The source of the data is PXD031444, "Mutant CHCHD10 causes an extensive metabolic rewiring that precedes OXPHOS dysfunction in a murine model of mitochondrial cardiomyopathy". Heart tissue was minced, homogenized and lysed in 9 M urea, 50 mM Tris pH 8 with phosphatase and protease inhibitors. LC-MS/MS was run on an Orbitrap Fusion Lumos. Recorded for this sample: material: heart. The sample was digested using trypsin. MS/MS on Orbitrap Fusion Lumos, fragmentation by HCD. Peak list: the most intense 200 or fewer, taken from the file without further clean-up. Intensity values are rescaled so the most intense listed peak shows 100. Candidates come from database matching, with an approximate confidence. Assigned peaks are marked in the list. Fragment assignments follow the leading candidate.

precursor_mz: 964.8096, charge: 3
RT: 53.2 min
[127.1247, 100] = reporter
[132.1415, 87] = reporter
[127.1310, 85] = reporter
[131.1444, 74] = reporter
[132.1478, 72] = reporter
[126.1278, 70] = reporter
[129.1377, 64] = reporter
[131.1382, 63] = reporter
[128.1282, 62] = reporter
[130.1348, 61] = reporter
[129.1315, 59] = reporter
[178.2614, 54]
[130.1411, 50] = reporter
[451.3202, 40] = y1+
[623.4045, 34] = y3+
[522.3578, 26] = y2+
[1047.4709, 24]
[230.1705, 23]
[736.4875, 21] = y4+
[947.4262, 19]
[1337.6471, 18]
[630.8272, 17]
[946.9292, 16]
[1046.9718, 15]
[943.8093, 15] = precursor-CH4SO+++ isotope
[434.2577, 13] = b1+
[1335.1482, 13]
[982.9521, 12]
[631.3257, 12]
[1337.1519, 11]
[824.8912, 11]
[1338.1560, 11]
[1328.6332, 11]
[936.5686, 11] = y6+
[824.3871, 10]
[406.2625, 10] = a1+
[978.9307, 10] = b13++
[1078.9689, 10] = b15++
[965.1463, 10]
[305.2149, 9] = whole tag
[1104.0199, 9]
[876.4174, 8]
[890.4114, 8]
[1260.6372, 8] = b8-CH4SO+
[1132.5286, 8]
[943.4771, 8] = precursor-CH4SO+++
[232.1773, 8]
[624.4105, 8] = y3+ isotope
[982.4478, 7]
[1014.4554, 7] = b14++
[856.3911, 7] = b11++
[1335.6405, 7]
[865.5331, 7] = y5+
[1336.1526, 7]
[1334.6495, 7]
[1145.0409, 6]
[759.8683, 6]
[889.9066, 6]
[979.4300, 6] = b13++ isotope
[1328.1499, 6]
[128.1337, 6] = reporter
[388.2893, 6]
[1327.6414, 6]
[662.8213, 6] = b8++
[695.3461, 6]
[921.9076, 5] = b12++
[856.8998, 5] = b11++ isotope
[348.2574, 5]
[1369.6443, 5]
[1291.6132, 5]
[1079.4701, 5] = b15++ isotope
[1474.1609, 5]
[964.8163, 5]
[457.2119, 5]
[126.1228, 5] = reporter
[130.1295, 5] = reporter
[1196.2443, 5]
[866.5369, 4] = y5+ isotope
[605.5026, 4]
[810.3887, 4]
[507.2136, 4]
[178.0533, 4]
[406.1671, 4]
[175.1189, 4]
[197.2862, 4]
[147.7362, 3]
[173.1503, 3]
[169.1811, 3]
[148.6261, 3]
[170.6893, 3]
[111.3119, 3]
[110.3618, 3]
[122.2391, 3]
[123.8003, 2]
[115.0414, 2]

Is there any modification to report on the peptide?
Yes. Modification(s): a TMTpro tag on the N-terminus, oxidation on M2 and a TMTpro tag on K19.

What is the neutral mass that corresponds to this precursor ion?
2891.407 Da; that is (m/z − 1.00728) times 3.

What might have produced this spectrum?
1. [+304.2071]-EM[+15.9949]TERLEDEEEMNAELTAK[+304.2071], 0.95

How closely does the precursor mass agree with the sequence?
The theoretical value, m/z 964.8081, yields a relative error of +1.5 ppm.

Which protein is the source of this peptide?
Myosin-6 (Myh6, Q02566), residues 923 to 941 (not unique: other genes encoding it, 1).

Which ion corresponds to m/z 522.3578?
The ion at m/z 522.3578 is y2+, corresponding to the last 2 residues (AK), charge 1+.